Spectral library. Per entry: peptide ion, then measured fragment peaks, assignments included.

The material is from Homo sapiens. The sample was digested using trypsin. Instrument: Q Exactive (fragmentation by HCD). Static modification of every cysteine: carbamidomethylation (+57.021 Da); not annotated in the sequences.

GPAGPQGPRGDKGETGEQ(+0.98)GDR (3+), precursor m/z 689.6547
155.081,45 "b(2)" / 169.096,3 "internal PA" / 175.119,30 "y(1)" / 198.124,7 "a(3)" / 208.108,12 "b(3)-H2O" / 212.103,7 / 220.162,2 / 226.118,19 "b(3)"
238.117,3 / 255.145,10 "a(4)" / 283.140,18 "b(4)" / 347.166,8 "y(3)" / 447.234,2 / 475.226,4 / 476.209,5 "y(4)" / 491.223,3 "b(6)-NH3"
495.739,3 "b(11)²⁺" / 508.250,3 "b(6)" / 509.236,2 / 538.749,2 / 539.244,4 "y(10)²⁺" / 540.260,2 / 559.791,6 "b(12)²⁺" / 560.282,4
579.786,2 "b(13)-NH3²⁺" / 588.294,2 "b(13)²⁺" / 595.609,21 / 605.255,2 "y(5)" / 608.617,4 / 608.938,2 / 611.321,4 "internal PRGDKG" / 614.616,39 "y(18)³⁺"
626.995,2 / 632.286,3 / 638.294,8 "y(19)³⁺" / 639.317,2 / 644.303,2 "b(8)-H2O" / 652.822,7 "b(14)²⁺" / 661.287,5 / 662.270,14 "y(6)"
663.292,3 / 664.974,4 / 670.647,24 "y(20)³⁺" / 677.974,8 / 678.308,11 / 680.832,3 / 683.649,16 "precursor-H2O³⁺" / 683.981,23 "precursor-NH3³⁺"
694.828,2 "b(15)-NH3²⁺" / 703.341,3 "b(15)²⁺" / 703.838,3 "b(15)²⁺ M+1" / 709.333,2 / 733.830,2 / 745.317,2 "y(7)-H2O" / 751.351,4 / 751.842,9 "y(14)²⁺"
762.336,8 / 763.321,20 "y(7)" / 765.356,4 / 771.349,2 "y(15)-H2O²⁺" / 771.847,4 "y(15)-NH3²⁺" / 779.863,13 / 780.357,29 "y(15)²⁺" / 795.413,3
796.870,2 / 797.374,3 / 834.365,2 / 835.377,3 "y(16)-H2O²⁺" / 836.399,5 / 844.386,6 "y(16)²⁺" / 883.908,5 "y(17)-H2O²⁺" / 884.398,6 "y(17)-NH3²⁺"
891.385,3 / 892.371,4 "y(8)" / 892.911,76 "y(17)²⁺" / 894.442,3 / 898.438,2 / 912.415,6 "y(18)-H2O²⁺" / 912.915,11 "y(18)-NH3²⁺" / 918.407,2
921.421,100 "y(18)²⁺" / 936.002,2 / 936.498,3 / 946.926,7 "b(20)²⁺" / 948.420,14 "y(19)-NH3²⁺" / 949.389,18 "y(9)" / 956.440,2 / 956.939,95 "y(19)²⁺"
961.930,3 / 964.488,3 / 990.468,4 "b(11)" / 1005.471,2 "y(20)²⁺" / 1076.489,4 / 1077.486,10 "y(10)" / 1080.509,2 / 1119.556,2
1249.523,2 "y(12)" / 1610.684,2 / 1667.714,3 / 1738.726,3
Estimated confidence: 0.90

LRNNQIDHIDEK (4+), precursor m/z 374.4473
104.053,12 / 110.072,46 "imm H" / 112.087,4 "imm R-NH3" / 115.087,16 / 120.081,37 / 129.102,100 "y(1)-H2O" / 130.086,30 "y(1)-NH3" / 131.082,4
136.076,8 / 143.082,14 / 143.118,5 / 146.063,13 / 147.113,39 "y(1)" / 159.092,4 / 173.129,4 / 174.058,5
175.119,21 / 183.113,6 / 197.128,9 / 201.123,7 / 204.134,6 / 225.098,8 / 227.132,11 / 229.119,5
236.067,4 / 240.134,14 / 241.130,9 "b(4)-NH3²⁺" / 244.166,5 / 249.642,7 "b(4)²⁺" / 253.093,29 / 253.166,20 "b(2)-NH3" / 258.144,54 "y(2)-H2O"
261.138,4 / 266.647,7 / 270.192,11 "b(2)" / 272.645,11 / 274.135,9 / 276.155,39 "y(2)" / 277.119,4 / 282.648,7
287.007,5 / 288.007,8 / 296.645,7 / 307.151,4 "y(10)⁴⁺" / 321.166,14 "y(5)²⁺" / 322.192,4 / 330.676,16 / 336.632,7
339.189,7 / 348.166,7 / 356.071,9 / 357.068,6 / 358.067,19 / 358.185,7 / 359.065,4 / 366.177,25 "internal IDH"
368.167,5 / 369.674,6 "y(6)-H2O²⁺" / 378.679,32 "y(6)²⁺" / 384.235,16 "b(3)" / 385.190,4 / 390.213,26 / 391.177,11 / 418.734,6
428.250,6 / 435.220,5 "y(7)²⁺" / 461.249,12 / 463.192,5 / 464.759,11 / 467.601,5 / 473.760,4 / 475.277,9
477.211,6 / 479.193,4 / 481.199,21 / 481.253,4 "b(4)-NH3" / 486.832,9 / 490.738,9 "y(8)-NH3²⁺" / 496.224,5 / 498.278,18 "b(4)"
504.267,16 "y(4)" / 515.307,13 / 521.270,4 / 525.807,4 / 530.304,4 / 536.748,4 / 544.285,4 "b(9)-NH3²⁺" / 545.256,6
579.324,4 / 580.292,4 / 592.285,10 / 594.288,7 / 601.342,6 / 609.309,8 "b(5)-NH3" / 626.336,5 "b(5)" / 641.324,10 "y(5)"
661.388,4 / 705.320,12 / 708.365,8 / 756.356,9 "y(6)"
Estimated confidence: 0.99

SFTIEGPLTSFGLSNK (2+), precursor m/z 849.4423
118.176,3 / 120.081,27 "imm F" / 124.512,6 / 129.102,18 "y(1)-H2O" / 130.086,4 "y(1)-NH3" / 136.076,8 / 138.851,4 / 147.113,6 "y(1)"
155.081,5 "internal GP" / 169.133,6 / 183.149,4 "internal PL-CO" / 185.165,6 / 187.144,34 "internal TI-CO" / 197.128,5 "internal TI-H2O" / 199.180,7 / 201.123,4 "internal LS"
207.113,42 "a(2)" / 211.143,3 "internal PL" / 215.139,24 "internal TI" / 217.081,3 / 221.128,5 "internal FT-CO" / 226.117,4 / 227.175,8 / 231.113,3 "internal FT-H2O"
235.107,38 "b(2)" / 242.149,4 / 243.132,7 "internal IE" / 244.092,7 / 249.123,9 "internal FT" / 260.160,4 / 260.196,3 / 261.155,9 "y(2)"
266.113,3 / 268.164,5 "internal GPL" / 284.196,3 / 290.150,5 / 291.134,3 / 292.128,6 "internal SFG" / 294.181,3 / 308.160,4 "a(3)"
310.212,4 / 318.144,73 "b(3)-H2O" / 326.171,3 "internal TIE-H2O" / 328.223,6 / 336.155,53 "b(3)" / 344.182,6 "internal TIE" / 348.188,19 "y(3)" / 351.202,5
358.161,5 / 364.150,8 / 369.212,6 "internal GPLT" / 391.160,4 / 403.234,14 / 413.216,4 / 421.245,3 "a(4)" / 429.173,5
431.228,20 "b(4)-H2O" / 432.226,3 / 447.186,7 / 449.239,4 "b(4)" / 461.271,5 "y(4)" / 462.233,3 / 465.199,3 / 480.242,6
486.199,4 / 488.252,3 / 505.224,3 / 518.298,24 "y(5)" / 532.286,4 / 542.260,4 / 560.272,8 "b(5)-H2O" / 578.282,3 "b(5)"
585.299,3 / 590.319,3 / 605.295,4 / 612.374,3 / 617.299,4 / 622.326,3 / 623.303,4 / 662.330,3
665.361,20 "y(6)" / 701.336,4 / 718.366,3 / 752.394,34 "y(7)" / 773.419,3 / 831.451,3 / 837.947,4 / 838.448,6
853.440,28 "y(8)" / 966.527,5 "y(9)" / 1063.579,54 "y(10)" / 1068.488,3 / 1102.590,7 "y(11)-H2O" / 1103.573,6 "y(11)-NH3" / 1120.599,100 "y(11)" / 1149.538,3
1231.632,16 "y(12)-H2O" / 1249.643,64 "y(12)" / 1362.721,12 "y(13)" / 1463.783,7 "y(14)"
Estimated confidence: 0.99